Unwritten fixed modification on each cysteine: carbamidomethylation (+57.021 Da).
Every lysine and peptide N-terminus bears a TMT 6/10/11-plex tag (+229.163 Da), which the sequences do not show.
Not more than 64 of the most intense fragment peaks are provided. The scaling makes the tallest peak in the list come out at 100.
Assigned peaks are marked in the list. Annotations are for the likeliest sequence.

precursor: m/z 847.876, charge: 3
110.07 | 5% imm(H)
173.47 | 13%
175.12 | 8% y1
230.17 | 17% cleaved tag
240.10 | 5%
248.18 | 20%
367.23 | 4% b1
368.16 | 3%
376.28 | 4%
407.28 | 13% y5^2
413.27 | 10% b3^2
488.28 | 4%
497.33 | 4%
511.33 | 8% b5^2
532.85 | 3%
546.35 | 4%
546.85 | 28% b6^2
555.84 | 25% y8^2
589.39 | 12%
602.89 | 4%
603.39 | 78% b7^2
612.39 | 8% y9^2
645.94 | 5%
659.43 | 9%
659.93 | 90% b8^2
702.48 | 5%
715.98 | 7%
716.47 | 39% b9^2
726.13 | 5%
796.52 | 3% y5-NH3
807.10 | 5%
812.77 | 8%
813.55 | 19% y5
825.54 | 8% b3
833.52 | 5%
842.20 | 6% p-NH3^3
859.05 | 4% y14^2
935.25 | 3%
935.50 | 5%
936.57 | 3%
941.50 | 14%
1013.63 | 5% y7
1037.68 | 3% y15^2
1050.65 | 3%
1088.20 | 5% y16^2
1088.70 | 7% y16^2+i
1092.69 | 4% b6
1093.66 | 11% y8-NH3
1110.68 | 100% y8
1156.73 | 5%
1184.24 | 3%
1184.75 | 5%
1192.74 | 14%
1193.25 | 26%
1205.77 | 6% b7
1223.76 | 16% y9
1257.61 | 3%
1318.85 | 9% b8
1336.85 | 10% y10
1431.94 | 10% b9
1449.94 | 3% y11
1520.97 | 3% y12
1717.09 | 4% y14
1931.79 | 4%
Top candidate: HTKPVAIIIPAEPALKR 0.99
Mods: only the fixed ones
Share of listed intensity explained: 73%
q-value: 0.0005
Neutral mass: 2540.606 Da

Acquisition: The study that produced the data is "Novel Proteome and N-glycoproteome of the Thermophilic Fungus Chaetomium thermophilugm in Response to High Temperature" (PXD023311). The specimen is from Thermochaetoides thermophila. Digestion: trypsin. The instrument was Q Exactive Plus, and the fragmentation method was HCD.